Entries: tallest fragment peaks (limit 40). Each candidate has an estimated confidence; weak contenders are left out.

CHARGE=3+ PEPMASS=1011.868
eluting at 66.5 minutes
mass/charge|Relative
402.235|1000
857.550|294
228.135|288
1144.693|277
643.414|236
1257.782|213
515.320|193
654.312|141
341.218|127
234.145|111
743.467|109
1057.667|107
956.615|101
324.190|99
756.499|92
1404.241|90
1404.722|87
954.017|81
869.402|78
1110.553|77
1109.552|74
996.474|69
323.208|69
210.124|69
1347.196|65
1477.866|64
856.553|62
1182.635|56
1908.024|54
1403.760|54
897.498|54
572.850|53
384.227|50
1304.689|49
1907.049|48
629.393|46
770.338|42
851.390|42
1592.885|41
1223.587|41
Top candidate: QVLSNENTQLNSNNGYLSTVTIKIPASK
How sure: very strong, 99%
Molecular formula: C130H217N37O46
Explained intensity: 83%
Bonds covered: 14 of 27
Protein: Complement C3 (C3, Q2UVX4)
Taxon: Bos taurus
Order taken from the database: Q1-V2, S4-L10, N11-N14, G15-Y16, P25-A26, S27-K28
Identified fragments: b2-H2O (210.124); b2 (228.135); y2 (234.145); b3-H2O (323.208); b3-NH3 (324.190); b3 (341.218); y4-H2O (384.227); y4 (402.235); y5 (515.320); y11 2+ (572.850); y12 2+ (629.393); y6 (643.414); b6-NH3 (654.312); y7 (756.499); y8 (857.550); b8-NH3 (869.402); y18 2+ (954.017); y9 (956.615); b9-H2O (996.474); y10 (1057.667); b10-H2O (1109.552); b10-NH3 (1110.553); y11 (1144.693); y12 (1257.782); y25 2+ (1347.196); y14 (1477.866)

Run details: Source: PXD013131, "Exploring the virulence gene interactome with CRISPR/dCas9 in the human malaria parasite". Sample origin: Plasmodium falciparum 3D7. The sample: strain: 3D7. Enzyme: trypsin. The instrument was Q Exactive HF-X, and the fragmentation method was HCD.